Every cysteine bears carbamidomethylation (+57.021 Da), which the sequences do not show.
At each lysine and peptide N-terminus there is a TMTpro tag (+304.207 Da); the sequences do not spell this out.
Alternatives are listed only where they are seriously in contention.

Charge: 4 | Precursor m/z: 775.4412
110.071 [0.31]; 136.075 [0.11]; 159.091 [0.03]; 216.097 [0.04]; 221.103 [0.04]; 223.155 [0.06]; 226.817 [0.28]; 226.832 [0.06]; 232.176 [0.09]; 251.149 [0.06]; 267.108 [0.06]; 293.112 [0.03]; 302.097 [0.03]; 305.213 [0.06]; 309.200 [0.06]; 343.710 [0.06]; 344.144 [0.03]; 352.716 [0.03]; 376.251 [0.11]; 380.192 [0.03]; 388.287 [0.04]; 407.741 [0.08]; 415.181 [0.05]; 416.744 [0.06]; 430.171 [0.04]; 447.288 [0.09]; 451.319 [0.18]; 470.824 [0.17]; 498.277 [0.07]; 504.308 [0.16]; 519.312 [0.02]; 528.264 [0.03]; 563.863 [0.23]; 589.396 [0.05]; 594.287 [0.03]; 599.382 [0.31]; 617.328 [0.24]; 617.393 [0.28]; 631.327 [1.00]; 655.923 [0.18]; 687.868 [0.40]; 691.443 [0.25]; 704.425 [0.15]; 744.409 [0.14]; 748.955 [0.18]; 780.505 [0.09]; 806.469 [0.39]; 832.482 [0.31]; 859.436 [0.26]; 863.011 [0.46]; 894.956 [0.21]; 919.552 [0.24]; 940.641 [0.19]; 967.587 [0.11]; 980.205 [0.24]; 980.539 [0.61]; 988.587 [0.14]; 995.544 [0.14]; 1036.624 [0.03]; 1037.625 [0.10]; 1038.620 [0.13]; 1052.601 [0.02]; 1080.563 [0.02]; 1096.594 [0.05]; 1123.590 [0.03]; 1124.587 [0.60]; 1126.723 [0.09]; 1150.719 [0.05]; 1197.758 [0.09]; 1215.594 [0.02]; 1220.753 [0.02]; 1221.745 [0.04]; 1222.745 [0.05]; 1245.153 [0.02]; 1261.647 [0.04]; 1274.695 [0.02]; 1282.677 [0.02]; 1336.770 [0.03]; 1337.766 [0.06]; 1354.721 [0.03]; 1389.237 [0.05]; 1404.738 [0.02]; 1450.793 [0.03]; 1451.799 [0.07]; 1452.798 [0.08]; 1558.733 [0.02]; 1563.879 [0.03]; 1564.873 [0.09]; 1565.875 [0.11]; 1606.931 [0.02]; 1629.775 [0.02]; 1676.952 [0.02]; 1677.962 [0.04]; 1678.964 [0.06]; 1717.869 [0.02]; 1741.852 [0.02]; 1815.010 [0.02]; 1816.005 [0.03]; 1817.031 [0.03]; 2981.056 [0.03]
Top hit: AAGLSQYEHLIDDAIAWGKK (very strong)
Backbone bonds with an ion: 18 of 19
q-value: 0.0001
Neutral mass: 3097.736 Da
Marked peaks:
ion	m/z
b9^2	631.327
b8	1124.587
y10^2	863.011
b10^2	687.868
y9^2	806.469
immonium H	110.071
b6	832.482
y5^2	599.382
b4	617.393
b13^2	859.436
y7^2	691.443
y11^2	919.552
y4^2	563.863
b14^2	894.956
y3	940.641
y1	451.319
y8^2	748.955
y6^2	655.923
y3^2	470.824
b3	504.308
b5	704.425
b11^2	744.409
b7	995.544
b1	376.251
immonium Y	136.075
y5	1197.758
y4	1126.723
b2	447.288
internal-HL	251.149
internal-EH	267.108
internal-HL-28	223.155
tag ion	305.213
internal-IDDA	415.181
a8	1096.594
a4	589.396
internal-YEH	430.171
b9	1261.647
internal-SQ	216.097
internal-DDA	302.097
internal-EHL	380.192
internal-YE	293.112
internal-IDD	344.144
immonium W	159.091
y13^2	1052.601
b13	1717.869

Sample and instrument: Peptides were produced with trypsin as the protease. Which instrument? Orbitrap Fusion Lumos.